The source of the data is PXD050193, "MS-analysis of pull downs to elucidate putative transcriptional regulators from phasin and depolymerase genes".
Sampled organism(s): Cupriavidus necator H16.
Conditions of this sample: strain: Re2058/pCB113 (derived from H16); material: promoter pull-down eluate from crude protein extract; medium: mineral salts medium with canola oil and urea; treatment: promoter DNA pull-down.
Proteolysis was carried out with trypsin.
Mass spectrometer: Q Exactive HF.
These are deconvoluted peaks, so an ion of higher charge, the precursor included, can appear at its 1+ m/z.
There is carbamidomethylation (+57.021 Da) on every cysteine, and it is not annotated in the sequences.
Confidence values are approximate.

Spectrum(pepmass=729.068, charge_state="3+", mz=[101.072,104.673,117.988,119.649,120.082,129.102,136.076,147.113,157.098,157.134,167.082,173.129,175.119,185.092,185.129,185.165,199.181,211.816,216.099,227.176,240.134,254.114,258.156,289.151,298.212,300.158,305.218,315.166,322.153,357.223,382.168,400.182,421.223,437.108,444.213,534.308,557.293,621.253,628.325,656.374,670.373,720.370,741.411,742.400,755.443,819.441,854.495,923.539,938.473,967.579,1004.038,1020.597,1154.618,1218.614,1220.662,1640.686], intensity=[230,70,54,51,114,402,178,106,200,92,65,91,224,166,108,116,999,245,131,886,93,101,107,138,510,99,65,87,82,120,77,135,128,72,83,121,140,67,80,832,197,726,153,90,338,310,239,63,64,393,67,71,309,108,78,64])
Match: LLALGEKEIPSSQVGELVM(ox)R
Match probability: 0.99
Other contenders: none in contention
PTMs: oxidation on M19; Elemental formula: C95H165N25O31S; Calculated monoisotopic mass: 2184.1824 Da; Intensity explained: 75%; Cleavages seen: 10 of 19; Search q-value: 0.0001; Protein's organism: Cupriavidus necator; Observed mass: 2184.182 Da; Residues the ladder does not order: L4-E8, P10-Q13, G15-E16
Peaks accounted for: a2 = 199.181, b2 = 227.176, y6-CH4SO = 656.374, y6 = 720.370, b3 = 298.212, int. VG-CO = 129.102, b9 = 967.579, y7-CH4SO = 755.443, y7 = 819.441, y11-CH4SO = 1154.618, b8 = 854.495, immonium Q = 101.072, y1 = 175.119, int. VG = 157.098, int. PS = 185.092, int. PSSQ = 400.182, int. SQ = 216.099, y3 = 421.223, y4 = 534.308, y3-CH4SO = 357.223, int. LA = 185.129, y11 = 1218.614, y2-CH4SO = 258.156, int. LGE = 300.158, int. LA-CO = 157.134, int. GEK = 315.166, y2 = 322.153, int. PS-H2O = 167.082